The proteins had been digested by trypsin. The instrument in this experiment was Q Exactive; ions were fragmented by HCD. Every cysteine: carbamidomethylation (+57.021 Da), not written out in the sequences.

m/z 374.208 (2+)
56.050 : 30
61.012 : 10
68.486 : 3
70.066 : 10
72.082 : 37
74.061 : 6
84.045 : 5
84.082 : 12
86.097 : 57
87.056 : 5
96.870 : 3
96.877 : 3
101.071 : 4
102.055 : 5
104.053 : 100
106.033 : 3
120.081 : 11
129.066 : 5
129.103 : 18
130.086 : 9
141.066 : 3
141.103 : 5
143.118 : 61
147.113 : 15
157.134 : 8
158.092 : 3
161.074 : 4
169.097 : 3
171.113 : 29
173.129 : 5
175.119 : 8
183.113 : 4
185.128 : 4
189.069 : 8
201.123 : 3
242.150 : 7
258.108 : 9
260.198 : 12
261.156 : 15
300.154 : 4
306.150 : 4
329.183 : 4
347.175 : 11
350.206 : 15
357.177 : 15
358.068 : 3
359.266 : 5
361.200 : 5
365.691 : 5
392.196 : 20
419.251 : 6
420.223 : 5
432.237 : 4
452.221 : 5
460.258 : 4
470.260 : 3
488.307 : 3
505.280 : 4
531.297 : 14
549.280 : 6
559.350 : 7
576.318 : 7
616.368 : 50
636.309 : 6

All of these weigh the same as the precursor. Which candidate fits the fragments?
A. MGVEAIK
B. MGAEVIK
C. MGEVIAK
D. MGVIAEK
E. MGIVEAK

Answer: B (MGAEVIK). Ion matches (b and y): 5 for A, 7 for B, 4 for C, 4 for D and 4 for E.

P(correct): 0.99
Ions assigned:
m/z 147.11: y1 +K
m/z 260.20: y2 +I
m/z 359.27: y3 +V
m/z 488.31: y4 +E
m/z 559.35: y5 +A
m/z 616.37: y6 +G
m/z 189.07: b2 +MG
m/z 129.10: y1-H2O
m/z 130.09: y1-NH3
m/z 161.07: a2
m/z 365.69: prec-NH3 2+
m/z 101.07: internal-GA-CO
m/z 129.07: internal-GA
m/z 258.11: internal-GAE
m/z 300.15: internal-AEV
m/z 357.18: internal-GAEV
m/z 72.08: imm V
m/z 84.05: imm E-H2O
m/z 84.08: imm K-NH3
m/z 86.10: imm L/I
m/z 102.06: imm E
m/z 104.05: imm M